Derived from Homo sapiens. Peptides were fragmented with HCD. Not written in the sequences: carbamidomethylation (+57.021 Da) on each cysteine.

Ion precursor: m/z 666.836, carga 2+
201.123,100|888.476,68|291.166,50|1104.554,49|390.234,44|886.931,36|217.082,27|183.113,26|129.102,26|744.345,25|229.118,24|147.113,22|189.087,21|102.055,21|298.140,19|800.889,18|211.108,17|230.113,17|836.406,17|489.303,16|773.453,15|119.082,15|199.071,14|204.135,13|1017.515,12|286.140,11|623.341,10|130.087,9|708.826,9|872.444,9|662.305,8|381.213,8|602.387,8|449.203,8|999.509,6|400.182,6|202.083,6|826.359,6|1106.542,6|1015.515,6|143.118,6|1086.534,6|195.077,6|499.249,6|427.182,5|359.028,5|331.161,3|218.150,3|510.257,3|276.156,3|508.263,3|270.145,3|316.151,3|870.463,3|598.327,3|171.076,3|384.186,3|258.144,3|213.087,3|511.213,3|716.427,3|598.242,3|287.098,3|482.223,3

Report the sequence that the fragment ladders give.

A precursor at m/z 666.836 with charge 2+ means a neutral mass of 1331.657 Da.

Series: y; read from: C-terminus; start: water plus a proton (19.018):
y1 147.113: +128.095 = K
y2 204.135: +57.022 = G
y3 291.166: +87.031 = S
y4 390.234: +99.068 = V
y5 489.303: +99.069 = V
y6 602.387: +113.084 = L/I
y7 716.427: +114.040 = N
y8 773.453: +57.026 = G
y9 888.476: +115.023 = maybe D
y10 1017.515: +129.039 = E
y11 1104.554: +87.039 = S
From: last y ion; to: whole peptide (MH+); difference: 228.11 = a gap consistent with D + L/I, or E + V, or M + P

b series, read from the N-terminus, beginning at a proton (1.007):
b2 229.118: +228.111 = a gap consistent with D + L/I, or E + V, or M + P
b3 316.151: +87.033 = S

The steps fix <228.111>SE<115.023>GNLVVSGK, where a mass stands for residues that they leave open. L stands for leucine or isoleucine, which have the same mass.

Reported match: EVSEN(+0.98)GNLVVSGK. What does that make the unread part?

228.111 = EV (calculated 228.111)
115.023 = N(+0.98) (calculated 115.027)
The peptide's calculated mass is 1331.657 Da.

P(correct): 0.99
What each peak is: a2+ at 201.12; y9+ at 888.48; y3+ at 291.17; y11+ at 1104.55; y4+ at 390.23; int. SE at 217.08; y1-H2O+ at 129.10; b2+ at 229.12; y1+ at 147.11; int. SE-CO at 189.09; a1+ at 102.06; b3-H2O+ at 298.14; b2-H2O+ at 211.11; y5+ at 489.30; y8+ at 773.45; int. SE-H2O at 199.07; y2+ at 204.14; y10+ at 1017.52; y1-NH3+ at 130.09; y6+ at 602.39; y10-H2O+ at 999.51; int. N(+0.98)GNL at 400.18; b8-H2O+ at 826.36; y11-H2O+ at 1086.53; b4-H2O+ at 427.18; b3+ at 316.15; y9-H2O+ at 870.46; y7+ at 716.43; int. N(+0.98)GN at 287.10